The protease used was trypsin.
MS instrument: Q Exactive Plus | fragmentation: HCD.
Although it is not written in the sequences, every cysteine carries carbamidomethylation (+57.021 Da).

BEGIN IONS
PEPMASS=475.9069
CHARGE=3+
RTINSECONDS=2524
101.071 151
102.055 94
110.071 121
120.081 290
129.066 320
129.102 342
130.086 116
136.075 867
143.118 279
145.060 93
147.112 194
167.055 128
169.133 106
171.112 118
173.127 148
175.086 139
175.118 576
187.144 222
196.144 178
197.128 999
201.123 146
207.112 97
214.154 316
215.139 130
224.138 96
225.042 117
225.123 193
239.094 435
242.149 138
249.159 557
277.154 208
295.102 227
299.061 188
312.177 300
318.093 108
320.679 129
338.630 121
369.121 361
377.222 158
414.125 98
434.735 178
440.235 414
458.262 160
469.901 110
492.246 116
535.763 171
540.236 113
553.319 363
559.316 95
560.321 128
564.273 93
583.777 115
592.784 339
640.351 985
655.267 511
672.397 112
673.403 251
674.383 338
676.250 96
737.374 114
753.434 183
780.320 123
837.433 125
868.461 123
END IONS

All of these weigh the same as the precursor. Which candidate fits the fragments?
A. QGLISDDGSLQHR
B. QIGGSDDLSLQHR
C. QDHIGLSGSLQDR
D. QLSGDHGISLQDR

Choice B, QIGGSDDLSLQHR.

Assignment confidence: 0.99
Identified fragments:
a(1)	101.071
imm. H	110.071
int IG-28	143.118
int GS	145.060
int IG	171.112
int LS-28	173.127
y(1)	175.118
int LS	201.123
a(2)	214.154
b(2)-18	224.138
b(2)-17	225.123
b(2)	242.149
y(2)	312.177
int SDD	318.093
y(5)^2+	320.679
y(6)^2+	377.222
y(7)^2+	434.735
y(3)	440.235
precursor-18^3+	469.901
y(8)^2+	492.246
y(9)^2+	535.763
b(6)-18	540.236
y(4)	553.319
y(10)^2+	564.273
y(11)-18^2+	583.777
y(11)^2+	592.784
y(5)	640.351
b(7)-18	655.267
y(6)	753.434
y(7)	868.461